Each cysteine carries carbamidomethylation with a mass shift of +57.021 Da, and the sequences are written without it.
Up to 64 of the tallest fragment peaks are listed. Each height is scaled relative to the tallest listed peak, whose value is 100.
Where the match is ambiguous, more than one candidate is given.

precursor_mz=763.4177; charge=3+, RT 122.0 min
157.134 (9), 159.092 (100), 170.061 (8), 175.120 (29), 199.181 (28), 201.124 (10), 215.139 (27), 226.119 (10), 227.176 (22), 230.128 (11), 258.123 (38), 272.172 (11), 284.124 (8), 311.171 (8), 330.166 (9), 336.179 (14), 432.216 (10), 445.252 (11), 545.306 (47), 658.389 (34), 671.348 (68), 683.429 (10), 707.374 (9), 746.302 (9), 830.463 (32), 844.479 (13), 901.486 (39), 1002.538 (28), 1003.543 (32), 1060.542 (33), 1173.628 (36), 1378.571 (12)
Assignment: YLADRLAEAGILTGWIIEQR
How sure: highly likely
Modified residues: none
Elemental formula: C104H166N28O30
Calculated mass: 2287.2325 Da
Explained intensity: 62%
From protein: Formyl transferase N-terminal domain-containing protein (Pden_0090, A1AY63)
Location: 15-34
Observed mass: 2287.231 Da
Explained peaks:
157.134 9 ?
159.092 100 imm. W
170.061 8 ?
175.120 29 y1
199.181 28 internal IL-28
201.124 10 ?
215.139 27 internal LT
226.119 10 ?
227.176 22 internal IL
230.128 11 ?
258.123 38 ?
272.172 11 ?
284.124 8 ?
311.171 8 ?
330.166 9 ?
336.179 14 ?
432.216 10 y3
445.252 11 ?
545.306 47 y4
658.389 34 y5
671.348 68 ?
683.429 10 ?
707.374 9 ?
746.302 9 ?
830.463 32 ?
844.479 13 y6
901.486 39 y7
1002.538 28 y8
1003.543 32 y8 isotope
1060.542 33 b10
1173.628 36 b11
1378.571 12 ?

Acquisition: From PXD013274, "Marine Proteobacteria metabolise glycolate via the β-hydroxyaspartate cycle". Source organism: Paracoccus denitrificans PD1222. Sample conditions: strain: PD1222; material: cells; time: mid-exponential phase; extract: SDS lysate, tryptic peptides (SP3). Enzymatic digestion was performed using trypsin. Acquisition instrument: Q Exactive.